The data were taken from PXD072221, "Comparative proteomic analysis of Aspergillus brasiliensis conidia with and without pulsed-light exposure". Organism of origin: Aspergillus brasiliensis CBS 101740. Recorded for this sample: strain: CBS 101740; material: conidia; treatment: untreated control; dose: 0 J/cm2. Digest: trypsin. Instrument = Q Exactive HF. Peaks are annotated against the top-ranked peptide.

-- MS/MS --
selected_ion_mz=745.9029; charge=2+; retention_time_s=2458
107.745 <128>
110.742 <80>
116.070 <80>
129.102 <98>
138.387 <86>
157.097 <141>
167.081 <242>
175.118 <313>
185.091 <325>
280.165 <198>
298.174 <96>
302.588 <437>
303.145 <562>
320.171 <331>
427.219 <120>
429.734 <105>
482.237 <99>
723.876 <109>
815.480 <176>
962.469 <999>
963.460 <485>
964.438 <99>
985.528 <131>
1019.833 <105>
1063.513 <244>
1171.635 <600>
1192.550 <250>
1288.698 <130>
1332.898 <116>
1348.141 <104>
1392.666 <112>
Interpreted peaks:
175.118 → y(1)
303.145 → b(2)-NH3
320.171 → b(2)
815.480 → y(7)
985.528 → b(8)
1171.635 → y(10)
First choice: YRPVC[Carbamidomethyl]PIVMVTR
Confidence in the match: probable
Calculated monoisotopic mass: 1489.7898 Da | Precursor error: +1.0 ppm | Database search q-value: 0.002 | From protein: Pyruvate kinase (ASPBRDRAFT_29814, A0A1L9UMT3) | Position in protein: 428-439